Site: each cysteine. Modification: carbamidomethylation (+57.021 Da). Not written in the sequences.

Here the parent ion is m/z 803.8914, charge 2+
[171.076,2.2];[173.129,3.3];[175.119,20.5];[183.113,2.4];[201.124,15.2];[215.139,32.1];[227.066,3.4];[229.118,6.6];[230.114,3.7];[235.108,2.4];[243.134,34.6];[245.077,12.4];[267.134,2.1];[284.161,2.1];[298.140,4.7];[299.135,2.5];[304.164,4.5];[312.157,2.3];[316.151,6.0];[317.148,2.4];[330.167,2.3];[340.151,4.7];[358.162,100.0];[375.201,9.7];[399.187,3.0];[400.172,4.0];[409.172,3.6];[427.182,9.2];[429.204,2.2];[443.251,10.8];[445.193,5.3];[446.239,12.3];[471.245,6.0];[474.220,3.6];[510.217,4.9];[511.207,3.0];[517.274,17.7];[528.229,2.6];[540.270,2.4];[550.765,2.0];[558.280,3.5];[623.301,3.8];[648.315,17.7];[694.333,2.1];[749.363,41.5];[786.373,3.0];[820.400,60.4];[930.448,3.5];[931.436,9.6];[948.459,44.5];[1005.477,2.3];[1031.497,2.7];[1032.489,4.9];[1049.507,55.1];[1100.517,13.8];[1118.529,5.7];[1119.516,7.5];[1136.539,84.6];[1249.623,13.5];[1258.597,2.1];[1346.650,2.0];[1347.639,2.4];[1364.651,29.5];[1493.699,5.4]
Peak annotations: [(173.129, "internal LS-CO"), (175.119, "y1"), (183.113, "internal LS-H2O"), (201.124, "internal LS"), (215.139, "a2"), (227.066, "internal ED-H2O"), (229.118, "internal DL"), (230.114, "internal TQ"), (243.134, "b2"), (245.077, "internal ED"), (298.140, "internal DLS-H2O"), (299.135, "internal STQ-H2O"), (304.164, "y2"), (316.151, "internal DLS"), (317.148, "internal STQ"), (330.167, "a3"), (340.151, "b3-H2O"), (358.162, "b3"), (375.201, "y3"), (443.251, "a4"), (445.193, "internal EDLS"), (446.239, "y4"), (471.245, "b4"), (517.274, "y5"), (540.270, "b5-H2O"), (558.280, "b5"), (648.315, "y6"), (749.363, "y7"), (820.400, "y8"), (930.448, "y9-H2O"), (931.436, "y9-NH3"), (948.459, "y9"), (1031.497, "y10-H2O"), (1032.489, "y10-NH3"), (1049.507, "y10"), (1118.529, "y11-H2O"), (1119.516, "y11-NH3"), (1136.539, "y11"), (1249.623, "y12"), (1346.650, "y13-H2O"), (1364.651, "y13"), (1493.699, "y14")]
Leading candidate: IEDLSTQATMAAAER (confidence 99%)
Modifications: none
Formula: C65H111N19O26S
Mass error: +0.9 ppm
Cleavages seen: 14 of 14
Protein match: Nascent polypeptide associated complex protein alpha subunit (732899, Q1HQ81)
Protein positions: 121-135
Protein's organism: Bombyx mori

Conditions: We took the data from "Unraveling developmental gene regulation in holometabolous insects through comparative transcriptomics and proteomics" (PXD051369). Sample: Bombyx mori. Sample conditions: material: whole animal; time: egg, freshly laid (white); stage: egg. The sample was digested using trypsin. The peptide ions were fragmented by HCD; the mass spectrometer was Orbitrap Exploris 480.